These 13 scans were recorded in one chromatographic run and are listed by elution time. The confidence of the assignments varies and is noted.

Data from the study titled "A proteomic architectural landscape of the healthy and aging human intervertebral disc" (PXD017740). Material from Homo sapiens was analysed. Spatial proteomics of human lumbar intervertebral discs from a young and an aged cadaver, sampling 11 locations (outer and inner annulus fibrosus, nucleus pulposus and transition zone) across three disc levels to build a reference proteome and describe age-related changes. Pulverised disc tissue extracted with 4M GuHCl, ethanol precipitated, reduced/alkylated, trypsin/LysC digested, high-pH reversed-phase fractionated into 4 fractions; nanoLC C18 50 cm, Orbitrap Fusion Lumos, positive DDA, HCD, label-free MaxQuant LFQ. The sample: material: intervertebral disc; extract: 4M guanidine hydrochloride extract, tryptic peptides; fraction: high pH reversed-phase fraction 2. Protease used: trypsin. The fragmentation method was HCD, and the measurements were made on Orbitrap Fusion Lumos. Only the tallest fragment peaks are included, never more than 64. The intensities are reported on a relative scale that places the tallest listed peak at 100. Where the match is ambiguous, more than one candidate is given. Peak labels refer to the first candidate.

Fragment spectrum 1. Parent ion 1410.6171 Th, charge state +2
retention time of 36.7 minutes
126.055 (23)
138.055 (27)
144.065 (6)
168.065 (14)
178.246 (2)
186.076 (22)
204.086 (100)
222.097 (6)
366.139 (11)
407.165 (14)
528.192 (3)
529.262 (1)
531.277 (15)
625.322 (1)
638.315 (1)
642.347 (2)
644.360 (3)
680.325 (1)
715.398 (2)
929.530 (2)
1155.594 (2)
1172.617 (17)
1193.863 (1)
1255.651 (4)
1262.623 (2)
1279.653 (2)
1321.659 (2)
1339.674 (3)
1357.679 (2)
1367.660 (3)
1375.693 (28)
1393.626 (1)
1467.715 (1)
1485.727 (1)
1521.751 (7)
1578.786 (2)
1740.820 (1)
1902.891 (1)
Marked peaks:
531.277,y5
644.360,y6
715.398,y7
929.530,y9
529.262,b5
642.347,b6
625.322,b6-17
138.055,oxonium HexNAc fragment
144.065,oxonium HexNAc fragment
168.065,oxonium HexNAc-2H2O
186.076,oxonium HexNAc-H2O
204.086,oxonium HexNAc
366.139,oxonium HexHexNAc
528.192,oxonium Hex2HexNAc
1172.617,Y0
1375.693,Y1
1521.751,Y1+Fuc
1578.786,Y2
1740.820,Y3
1902.891,Y4
First choice: N[Glycan:HexNAc5Hex3Fuc1]ETLALPAESK
Assignment confidence: strong
Next best: nothing close
Bond coverage: 4 of 10; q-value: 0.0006; Precursor neutral mass: 2819.220 Da; Order taken from the database: N1-E2, T3-L4, P7-K11

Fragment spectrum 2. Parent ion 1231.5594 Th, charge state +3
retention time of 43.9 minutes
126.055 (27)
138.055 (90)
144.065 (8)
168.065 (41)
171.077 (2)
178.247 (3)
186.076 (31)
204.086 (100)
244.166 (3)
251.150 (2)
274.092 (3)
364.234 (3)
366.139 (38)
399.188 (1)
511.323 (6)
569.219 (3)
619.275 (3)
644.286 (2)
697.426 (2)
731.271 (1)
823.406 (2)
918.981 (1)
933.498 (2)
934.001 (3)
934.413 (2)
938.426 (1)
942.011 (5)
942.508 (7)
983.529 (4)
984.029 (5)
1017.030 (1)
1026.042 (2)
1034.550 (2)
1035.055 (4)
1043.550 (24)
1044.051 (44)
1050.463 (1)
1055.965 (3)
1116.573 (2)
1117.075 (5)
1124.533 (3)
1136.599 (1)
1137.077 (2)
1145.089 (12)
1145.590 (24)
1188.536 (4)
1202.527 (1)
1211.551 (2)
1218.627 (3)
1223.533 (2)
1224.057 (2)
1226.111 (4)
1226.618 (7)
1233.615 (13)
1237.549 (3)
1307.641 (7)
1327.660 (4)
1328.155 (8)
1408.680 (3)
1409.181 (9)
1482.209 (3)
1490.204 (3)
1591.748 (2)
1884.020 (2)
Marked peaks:
244.166,y2
511.323,y5
697.426,y7
251.150,b2
364.234,b3
138.055,oxonium HexNAc fragment
144.065,oxonium HexNAc fragment
168.065,oxonium HexNAc-2H2O
186.076,oxonium HexNAc-H2O
204.086,oxonium HexNAc
366.139,oxonium HexHexNAc
942.011,Y0(2+)
1043.550,Y1(2+)
1116.573,Y1+Fuc(2+)
1145.089,Y2(2+)
1226.111,Y3(2+)
942.508,Y0(2+)+i
1044.051,Y1(2+)+i
1117.075,Y1+Fuc(2+)+i
1145.590,Y2(2+)+i
1226.618,Y3(2+)+i
First choice: LHINHNN[Glycan:HexNAc5Hex4Fuc1]LTESVGPLPK
Assignment confidence: strong
Next best: nothing close
Bond coverage: 5 of 16; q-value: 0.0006; Precursor neutral mass: 3691.656 Da; Order taken from the database: L1-H2, N4-E10, S11-V12, G13-L15, P16-K17

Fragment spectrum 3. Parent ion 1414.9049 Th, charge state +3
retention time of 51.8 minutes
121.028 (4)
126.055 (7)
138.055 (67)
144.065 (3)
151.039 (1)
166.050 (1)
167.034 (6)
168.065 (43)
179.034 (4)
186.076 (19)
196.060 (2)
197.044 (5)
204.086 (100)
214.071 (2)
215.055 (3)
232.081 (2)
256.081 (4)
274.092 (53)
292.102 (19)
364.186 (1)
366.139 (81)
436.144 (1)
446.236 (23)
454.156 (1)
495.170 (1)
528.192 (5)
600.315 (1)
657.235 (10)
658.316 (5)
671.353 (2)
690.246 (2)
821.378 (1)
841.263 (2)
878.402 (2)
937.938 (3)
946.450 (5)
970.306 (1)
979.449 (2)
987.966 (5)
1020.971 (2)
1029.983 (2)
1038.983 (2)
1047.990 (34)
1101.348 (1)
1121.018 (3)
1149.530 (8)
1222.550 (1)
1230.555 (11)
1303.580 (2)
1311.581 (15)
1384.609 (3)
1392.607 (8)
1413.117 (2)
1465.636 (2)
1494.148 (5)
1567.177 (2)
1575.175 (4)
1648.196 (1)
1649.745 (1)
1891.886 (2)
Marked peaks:
446.236,y4
658.316,y6
821.378,y7
878.402,y8
979.449,y9
364.186,b3
600.315,b5
671.353,b6
138.055,oxonium HexNAc fragment
144.065,oxonium HexNAc fragment
168.065,oxonium HexNAc-2H2O
186.076,oxonium HexNAc-H2O
204.086,oxonium HexNAc
274.092,oxonium NeuAc-H2O
292.102,oxonium NeuAc
366.139,oxonium HexHexNAc
528.192,oxonium Hex2HexNAc
657.235,oxonium HexHexNAcNeuAc
946.450,Y0(2+)
1047.990,Y1(2+)
1121.018,Y1+Fuc(2+)
1149.530,Y2(2+)
1222.550,Y2+Fuc(2+)
1230.555,Y3(2+)
1311.581,Y4(2+)
1392.607,Y5(2+)
1891.886,Y0
First choice: TVYVHAN[Glycan:HexNAc4Hex5Fuc1NeuAc2]QTGYPDPSSR
Assignment confidence: strong
Next best: nothing close
Bond coverage: 8 of 16; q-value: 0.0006; Precursor neutral mass: 4241.693 Da; Order taken from the database: T1-Y3, V4-H5, N7-Q8, P12-D13, P14-R17

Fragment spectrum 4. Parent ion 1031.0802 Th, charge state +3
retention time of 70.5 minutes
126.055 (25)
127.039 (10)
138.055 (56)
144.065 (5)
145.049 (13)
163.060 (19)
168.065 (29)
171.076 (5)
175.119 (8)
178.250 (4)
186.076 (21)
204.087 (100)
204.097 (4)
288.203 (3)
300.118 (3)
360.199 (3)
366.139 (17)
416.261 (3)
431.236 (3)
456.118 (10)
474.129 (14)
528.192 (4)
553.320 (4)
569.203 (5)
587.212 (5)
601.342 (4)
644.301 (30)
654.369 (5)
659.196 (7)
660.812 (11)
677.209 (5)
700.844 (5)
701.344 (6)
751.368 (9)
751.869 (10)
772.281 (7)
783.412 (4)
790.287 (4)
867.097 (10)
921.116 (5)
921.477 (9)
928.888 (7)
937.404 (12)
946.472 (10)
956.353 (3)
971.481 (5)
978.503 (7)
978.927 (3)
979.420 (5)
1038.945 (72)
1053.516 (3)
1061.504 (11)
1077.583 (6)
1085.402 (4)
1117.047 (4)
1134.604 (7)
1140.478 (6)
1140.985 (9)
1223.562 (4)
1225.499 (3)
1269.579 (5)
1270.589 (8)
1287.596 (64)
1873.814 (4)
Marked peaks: nothing assigned
First choice: no reliable match
Precursor neutral mass: 3090.219 Da

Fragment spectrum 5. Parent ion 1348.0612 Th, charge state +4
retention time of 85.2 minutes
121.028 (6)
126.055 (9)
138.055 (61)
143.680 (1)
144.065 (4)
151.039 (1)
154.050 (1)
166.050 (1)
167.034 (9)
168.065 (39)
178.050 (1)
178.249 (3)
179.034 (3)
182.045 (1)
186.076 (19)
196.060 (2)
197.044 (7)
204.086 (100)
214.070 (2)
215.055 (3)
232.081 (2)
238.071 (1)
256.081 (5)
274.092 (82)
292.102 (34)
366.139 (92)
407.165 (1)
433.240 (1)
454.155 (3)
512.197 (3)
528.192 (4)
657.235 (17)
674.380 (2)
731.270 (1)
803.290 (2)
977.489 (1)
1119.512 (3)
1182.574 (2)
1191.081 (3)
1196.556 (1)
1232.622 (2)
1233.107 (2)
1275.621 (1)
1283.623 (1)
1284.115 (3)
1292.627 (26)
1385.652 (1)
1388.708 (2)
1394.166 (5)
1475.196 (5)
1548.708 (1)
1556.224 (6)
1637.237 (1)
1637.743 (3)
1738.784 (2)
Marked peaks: nothing assigned
First choice: unassigned
Precursor neutral mass: 5388.216 Da

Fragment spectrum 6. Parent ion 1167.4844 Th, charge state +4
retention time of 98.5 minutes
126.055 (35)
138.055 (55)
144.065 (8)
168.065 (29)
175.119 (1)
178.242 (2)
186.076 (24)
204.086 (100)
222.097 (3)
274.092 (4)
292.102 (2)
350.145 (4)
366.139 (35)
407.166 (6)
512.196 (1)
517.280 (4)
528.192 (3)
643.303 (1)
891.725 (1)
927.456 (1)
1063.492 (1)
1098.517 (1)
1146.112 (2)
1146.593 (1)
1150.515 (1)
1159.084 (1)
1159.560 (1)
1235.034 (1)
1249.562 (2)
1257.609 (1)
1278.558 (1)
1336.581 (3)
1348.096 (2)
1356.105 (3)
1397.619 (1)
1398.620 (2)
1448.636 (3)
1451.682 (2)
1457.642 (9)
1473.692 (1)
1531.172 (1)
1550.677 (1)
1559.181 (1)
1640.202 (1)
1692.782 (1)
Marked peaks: nothing assigned
First choice: no confident match
Precursor neutral mass: 4665.908 Da

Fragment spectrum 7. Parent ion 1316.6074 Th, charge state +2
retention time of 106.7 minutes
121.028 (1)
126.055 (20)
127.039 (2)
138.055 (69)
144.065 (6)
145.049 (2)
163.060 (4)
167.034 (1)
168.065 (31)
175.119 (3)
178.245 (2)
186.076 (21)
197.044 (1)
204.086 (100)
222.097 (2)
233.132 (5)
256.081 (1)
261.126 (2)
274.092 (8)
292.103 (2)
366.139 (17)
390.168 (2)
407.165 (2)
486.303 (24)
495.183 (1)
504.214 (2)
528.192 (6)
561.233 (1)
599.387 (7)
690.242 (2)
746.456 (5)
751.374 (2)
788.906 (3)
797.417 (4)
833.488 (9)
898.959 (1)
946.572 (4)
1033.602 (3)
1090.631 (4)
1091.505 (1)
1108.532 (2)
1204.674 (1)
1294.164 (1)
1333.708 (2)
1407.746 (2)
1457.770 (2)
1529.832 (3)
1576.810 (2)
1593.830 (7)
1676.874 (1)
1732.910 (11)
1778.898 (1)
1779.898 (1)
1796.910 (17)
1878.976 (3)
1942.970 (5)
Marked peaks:
175.119,y1
486.303,y4
599.387,y5
746.456,y6
833.488,y7
946.572,y8
1033.602,y9
1090.631,y10
1204.674,y11
1333.708,y12
261.126,b2
390.168,b3
504.214,b4
561.233,b5
1108.532,b10
1091.505,b10-17
233.132,a2
138.055,oxonium HexNAc fragment
144.065,oxonium HexNAc fragment
168.065,oxonium HexNAc-2H2O
186.076,oxonium HexNAc-H2O
204.086,oxonium HexNAc
366.139,oxonium HexHexNAc
528.192,oxonium Hex2HexNAc
797.417,Y0(2+)
898.959,Y1(2+)
1593.830,Y0
1796.910,Y1
1942.970,Y1+Fuc
First choice: M[Oxidation]IENGSLSFLPTLR, glycosylated (about 1038 Da of glycan, composition uncertain)
Assignment confidence: strong
Next best: nothing close
Precursor neutral mass: 2631.200 Da

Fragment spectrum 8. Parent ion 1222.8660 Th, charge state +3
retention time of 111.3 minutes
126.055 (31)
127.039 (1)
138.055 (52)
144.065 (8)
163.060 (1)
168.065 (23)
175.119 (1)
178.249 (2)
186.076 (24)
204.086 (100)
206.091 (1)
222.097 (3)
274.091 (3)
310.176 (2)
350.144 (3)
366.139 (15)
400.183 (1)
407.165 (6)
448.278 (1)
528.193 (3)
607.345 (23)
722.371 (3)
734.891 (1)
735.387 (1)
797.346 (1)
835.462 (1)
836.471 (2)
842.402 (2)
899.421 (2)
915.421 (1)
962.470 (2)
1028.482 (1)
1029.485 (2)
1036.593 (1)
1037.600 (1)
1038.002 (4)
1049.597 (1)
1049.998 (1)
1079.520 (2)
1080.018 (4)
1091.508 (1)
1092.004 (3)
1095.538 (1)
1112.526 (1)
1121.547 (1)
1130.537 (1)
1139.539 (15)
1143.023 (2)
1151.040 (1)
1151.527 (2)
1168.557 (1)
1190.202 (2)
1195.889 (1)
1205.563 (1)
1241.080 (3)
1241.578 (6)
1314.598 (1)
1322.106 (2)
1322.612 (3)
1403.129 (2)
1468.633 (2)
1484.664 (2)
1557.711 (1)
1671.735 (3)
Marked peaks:
310.176,y2
607.345,y5
722.371,y6
835.462,y7
1049.597,y9
797.346,b5
1468.633,b11
138.055,oxonium HexNAc fragment
144.065,oxonium HexNAc fragment
168.065,oxonium HexNAc-2H2O
186.076,oxonium HexNAc-H2O
204.086,oxonium HexNAc
366.139,oxonium HexHexNAc
528.193,oxonium Hex2HexNAc
1038.002,Y0(2+)
1139.539,Y1(2+)
1241.080,Y2(2+)
1322.106,Y3(2+)
1403.129,Y4(2+)
1241.578,Y2(2+)+i
1322.612,Y3(2+)+i
First choice: YFWYHNDTLLDPSLYK carrying about 1591 Da of N-glycan of unsettled composition, taking the precursor as the M+1 isotope peak
Assignment confidence: strong
Next best: nothing close
Precursor neutral mass: 3665.576 Da

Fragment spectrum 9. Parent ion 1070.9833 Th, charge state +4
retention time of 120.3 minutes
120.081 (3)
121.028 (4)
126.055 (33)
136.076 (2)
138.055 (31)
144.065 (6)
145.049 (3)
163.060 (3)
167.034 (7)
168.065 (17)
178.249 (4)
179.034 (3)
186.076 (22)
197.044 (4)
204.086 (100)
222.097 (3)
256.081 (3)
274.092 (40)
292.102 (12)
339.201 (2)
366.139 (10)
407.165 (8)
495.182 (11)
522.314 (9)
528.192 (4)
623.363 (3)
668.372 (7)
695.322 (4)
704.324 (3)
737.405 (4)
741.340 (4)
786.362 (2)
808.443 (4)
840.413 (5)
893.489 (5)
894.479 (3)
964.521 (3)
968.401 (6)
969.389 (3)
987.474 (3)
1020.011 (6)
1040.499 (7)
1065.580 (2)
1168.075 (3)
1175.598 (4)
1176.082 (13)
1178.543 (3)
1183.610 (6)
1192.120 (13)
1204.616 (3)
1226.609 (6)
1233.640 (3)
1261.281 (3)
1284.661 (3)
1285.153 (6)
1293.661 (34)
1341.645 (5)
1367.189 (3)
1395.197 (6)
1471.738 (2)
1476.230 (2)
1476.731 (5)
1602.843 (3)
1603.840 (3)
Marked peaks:
522.314,y4
623.363,y5
737.405,y6
808.443,y7
1065.580,y10
1204.616,b12
138.055,oxonium HexNAc fragment
144.065,oxonium HexNAc fragment
168.065,oxonium HexNAc-2H2O
186.076,oxonium HexNAc-H2O
204.086,oxonium HexNAc
274.092,oxonium NeuAc-H2O
292.102,oxonium NeuAc
366.139,oxonium HexHexNAc
528.192,oxonium Hex2HexNAc
1192.120,Y0(2+)
1293.661,Y1(2+)
1395.197,Y2(2+)
1476.230,Y3(2+)
120.081,Imm-F
1476.731,Y3(2+)+i
First choice: LGLSFNSISAVDNGSLANTPHLR plus an N-glycan near 1898 Da; its composition is open
Assignment confidence: strong
Next best: nothing close
Precursor neutral mass: 4279.904 Da

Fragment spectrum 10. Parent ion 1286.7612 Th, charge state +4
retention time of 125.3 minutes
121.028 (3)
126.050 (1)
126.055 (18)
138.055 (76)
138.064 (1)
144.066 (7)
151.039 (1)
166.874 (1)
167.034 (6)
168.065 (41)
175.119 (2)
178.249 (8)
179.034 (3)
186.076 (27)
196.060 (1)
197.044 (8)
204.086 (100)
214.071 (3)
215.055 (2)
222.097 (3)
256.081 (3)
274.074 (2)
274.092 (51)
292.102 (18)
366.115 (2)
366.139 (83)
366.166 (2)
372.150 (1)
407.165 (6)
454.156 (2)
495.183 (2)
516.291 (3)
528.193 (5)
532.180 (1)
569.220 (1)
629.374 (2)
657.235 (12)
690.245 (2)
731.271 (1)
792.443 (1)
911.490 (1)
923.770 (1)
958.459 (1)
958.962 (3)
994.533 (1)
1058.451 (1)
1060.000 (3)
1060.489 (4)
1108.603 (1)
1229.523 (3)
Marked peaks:
175.119,y1
516.291,y4
629.374,y5
792.443,y6
994.533,y8
372.150,b3
532.180,b4
138.055,oxonium HexNAc fragment
144.066,oxonium HexNAc fragment
168.065,oxonium HexNAc-2H2O
186.076,oxonium HexNAc-H2O
204.086,oxonium HexNAc
274.092,oxonium NeuAc-H2O
292.102,oxonium NeuAc
366.139,oxonium HexHexNAc
528.193,oxonium Hex2HexNAc
657.235,oxonium HexHexNAcNeuAc
958.459,Y0(2+)
1060.000,Y1(2+)
366.166,TTY internal
958.962,Y0(2+)+i
First choice: QDQC[Carbamidomethyl]IYN[Glycan:HexNAc6Hex7NeuAc3]TTYLNVQR picked at isotope +2
Assignment confidence: strong
Next best: nothing close
Bond coverage: 7 of 14; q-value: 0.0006; Precursor neutral mass: 5143.016 Da (M+2 peak); Order taken from the database: Q1-Q3, I5-N7, N12-Q14

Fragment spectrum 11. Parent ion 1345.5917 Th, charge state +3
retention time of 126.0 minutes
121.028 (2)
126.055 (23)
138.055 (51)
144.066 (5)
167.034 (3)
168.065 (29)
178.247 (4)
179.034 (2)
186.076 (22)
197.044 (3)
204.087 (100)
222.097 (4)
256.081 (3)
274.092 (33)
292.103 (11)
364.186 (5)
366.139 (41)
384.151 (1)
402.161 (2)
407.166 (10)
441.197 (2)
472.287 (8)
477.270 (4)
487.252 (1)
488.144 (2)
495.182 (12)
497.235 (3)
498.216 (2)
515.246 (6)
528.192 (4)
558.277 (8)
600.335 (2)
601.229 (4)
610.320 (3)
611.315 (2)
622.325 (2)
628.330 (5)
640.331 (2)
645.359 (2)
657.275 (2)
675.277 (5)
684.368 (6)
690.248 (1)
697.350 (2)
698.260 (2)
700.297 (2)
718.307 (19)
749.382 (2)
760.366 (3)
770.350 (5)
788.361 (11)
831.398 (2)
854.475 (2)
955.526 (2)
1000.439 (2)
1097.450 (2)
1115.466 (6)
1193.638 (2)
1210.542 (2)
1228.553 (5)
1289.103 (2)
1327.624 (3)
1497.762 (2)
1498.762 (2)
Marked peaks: nothing assigned
First choice: not identified
Precursor neutral mass: 4033.753 Da

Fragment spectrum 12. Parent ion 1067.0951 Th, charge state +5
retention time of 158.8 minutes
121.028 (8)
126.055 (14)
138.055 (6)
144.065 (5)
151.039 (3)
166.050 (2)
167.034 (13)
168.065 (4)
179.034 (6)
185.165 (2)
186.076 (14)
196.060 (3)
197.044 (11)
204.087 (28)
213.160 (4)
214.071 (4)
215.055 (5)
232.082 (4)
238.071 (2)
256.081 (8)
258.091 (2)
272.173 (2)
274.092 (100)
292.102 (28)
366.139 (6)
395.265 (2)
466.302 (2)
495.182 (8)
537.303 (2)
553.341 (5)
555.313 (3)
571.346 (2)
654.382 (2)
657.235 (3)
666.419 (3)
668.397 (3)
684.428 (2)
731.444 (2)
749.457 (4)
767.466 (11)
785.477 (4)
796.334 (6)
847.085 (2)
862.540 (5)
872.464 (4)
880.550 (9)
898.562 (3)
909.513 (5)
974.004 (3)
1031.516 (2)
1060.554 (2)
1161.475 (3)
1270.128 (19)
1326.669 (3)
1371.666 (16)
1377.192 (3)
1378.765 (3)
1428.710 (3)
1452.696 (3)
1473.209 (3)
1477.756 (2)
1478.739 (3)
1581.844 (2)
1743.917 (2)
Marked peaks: nothing assigned
First choice: unassigned
Precursor neutral mass: 5330.439 Da

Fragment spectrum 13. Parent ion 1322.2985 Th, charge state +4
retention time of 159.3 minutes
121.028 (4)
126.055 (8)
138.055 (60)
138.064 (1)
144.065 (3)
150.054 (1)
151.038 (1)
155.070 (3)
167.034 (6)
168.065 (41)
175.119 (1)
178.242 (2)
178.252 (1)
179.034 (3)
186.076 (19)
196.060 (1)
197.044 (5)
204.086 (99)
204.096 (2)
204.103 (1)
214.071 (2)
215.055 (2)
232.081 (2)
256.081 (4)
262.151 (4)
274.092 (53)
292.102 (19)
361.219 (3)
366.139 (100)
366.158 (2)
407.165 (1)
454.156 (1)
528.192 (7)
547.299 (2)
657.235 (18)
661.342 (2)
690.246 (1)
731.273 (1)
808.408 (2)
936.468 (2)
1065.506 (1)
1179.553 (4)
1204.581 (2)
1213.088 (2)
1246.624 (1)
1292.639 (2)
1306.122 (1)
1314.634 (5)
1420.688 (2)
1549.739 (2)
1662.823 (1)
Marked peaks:
175.119,y1
262.151,y2
361.219,y3
547.299,y4
661.342,y5
808.408,y6
936.468,y7
1065.506,y8
1179.553,y9
1292.639,y10
1420.688,y11
1549.739,y12
1662.823,y13
1246.624,b11
138.055,oxonium HexNAc fragment
144.065,oxonium HexNAc fragment
168.065,oxonium HexNAc-2H2O
186.076,oxonium HexNAc-H2O
204.086,oxonium HexNAc
274.092,oxonium NeuAc-H2O
292.102,oxonium NeuAc
366.139,oxonium HexHexNAc
528.192,oxonium Hex2HexNAc
657.235,oxonium HexHexNAcNeuAc
1213.088,Y0(2+)
1314.634,Y1(2+)
First choice: M[Oxidation]LN[Glycan:HexNAc5Hex6NeuAc3]TSSLLEQLNEQFNWVSR
Assignment confidence: strong
Next best: nothing close
Bond coverage: 13 of 19; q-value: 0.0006; Precursor neutral mass: 5285.165 Da; Order taken from the database: M1-L7